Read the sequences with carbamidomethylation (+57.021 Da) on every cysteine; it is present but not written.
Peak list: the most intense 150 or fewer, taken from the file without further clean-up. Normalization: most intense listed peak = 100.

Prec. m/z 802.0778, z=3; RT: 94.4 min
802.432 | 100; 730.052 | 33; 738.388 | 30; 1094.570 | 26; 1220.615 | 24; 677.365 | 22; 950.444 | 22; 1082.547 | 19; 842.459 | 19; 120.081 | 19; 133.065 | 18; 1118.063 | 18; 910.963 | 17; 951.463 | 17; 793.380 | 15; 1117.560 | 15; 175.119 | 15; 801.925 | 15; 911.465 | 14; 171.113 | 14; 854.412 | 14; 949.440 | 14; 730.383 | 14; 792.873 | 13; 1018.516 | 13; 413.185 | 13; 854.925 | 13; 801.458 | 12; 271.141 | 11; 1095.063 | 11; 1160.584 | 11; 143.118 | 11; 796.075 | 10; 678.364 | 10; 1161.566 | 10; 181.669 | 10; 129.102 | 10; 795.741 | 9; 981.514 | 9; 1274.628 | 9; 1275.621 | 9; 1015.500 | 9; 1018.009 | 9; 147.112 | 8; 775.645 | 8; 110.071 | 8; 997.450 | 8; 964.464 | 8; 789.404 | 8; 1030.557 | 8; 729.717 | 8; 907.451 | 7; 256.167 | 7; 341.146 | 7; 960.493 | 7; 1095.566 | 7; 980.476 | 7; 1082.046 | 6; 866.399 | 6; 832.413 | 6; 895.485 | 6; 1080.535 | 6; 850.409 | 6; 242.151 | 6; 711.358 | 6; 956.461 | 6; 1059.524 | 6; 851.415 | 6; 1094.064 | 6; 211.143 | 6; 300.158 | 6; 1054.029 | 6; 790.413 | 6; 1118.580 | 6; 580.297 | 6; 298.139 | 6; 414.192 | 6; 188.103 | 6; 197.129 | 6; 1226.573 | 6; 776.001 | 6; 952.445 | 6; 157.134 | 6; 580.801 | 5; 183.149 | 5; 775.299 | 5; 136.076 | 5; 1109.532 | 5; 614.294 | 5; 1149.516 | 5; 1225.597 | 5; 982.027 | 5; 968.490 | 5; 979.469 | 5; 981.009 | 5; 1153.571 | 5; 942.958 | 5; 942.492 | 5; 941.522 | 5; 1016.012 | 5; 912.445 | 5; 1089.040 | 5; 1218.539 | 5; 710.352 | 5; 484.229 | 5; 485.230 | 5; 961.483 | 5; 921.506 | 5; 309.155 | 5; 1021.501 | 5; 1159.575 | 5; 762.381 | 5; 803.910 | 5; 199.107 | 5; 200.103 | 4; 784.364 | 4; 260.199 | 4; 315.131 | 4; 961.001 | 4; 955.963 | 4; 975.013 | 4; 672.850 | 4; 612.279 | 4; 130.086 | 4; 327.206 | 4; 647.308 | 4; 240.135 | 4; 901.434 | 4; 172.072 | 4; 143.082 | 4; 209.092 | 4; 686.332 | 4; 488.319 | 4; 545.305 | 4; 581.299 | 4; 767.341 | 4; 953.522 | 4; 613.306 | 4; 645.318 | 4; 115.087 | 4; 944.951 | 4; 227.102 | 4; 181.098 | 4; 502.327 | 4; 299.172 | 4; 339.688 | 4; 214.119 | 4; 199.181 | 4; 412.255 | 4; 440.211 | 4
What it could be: {"VAAGADVLTFDHEHVPNELLEK": "fairly high, 90%"}
Calculated monoisotopic mass: 2403.2070 Da
Error: +1.9 ppm
Observed mass: 2403.212 Da
Order not fixed by the main ion series: V1-A2, F10-D11, H12-H14, P16-E18, L19-E21
What each peak is:
- y1, 147.11
- y4, 502.33
- y7, 842.46
- y8, 941.52
- y11(2+), 672.85
- y13(2+), 803.91
- y14(2+), 854.41
- y15(2+), 910.96
- y16(2+), 960.49
- y17(2+), 1018.01
- y19(2+), 1082.05
- y20(2+), 1117.56
- b2, 171.11
- b3, 242.15
- b4, 299.17
- y1-H2O, 129.10
- y1-NH3, 130.09
- b18-H2O(2+), 942.96
- a2, 143.12
- imm H, 110.07
- imm F, 120.08
- y15(2+) 13C, 911.47
- y16(2+) 13C, 961.00
- y17(2+) 13C, 1018.52
- y20(2+) 13C, 1118.06

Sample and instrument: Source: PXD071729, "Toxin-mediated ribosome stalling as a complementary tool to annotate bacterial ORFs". The sample derives from Mycobacterium tuberculosis H37Rv. Cleaved with trypsin. The measurements were made on Orbitrap Eclipse.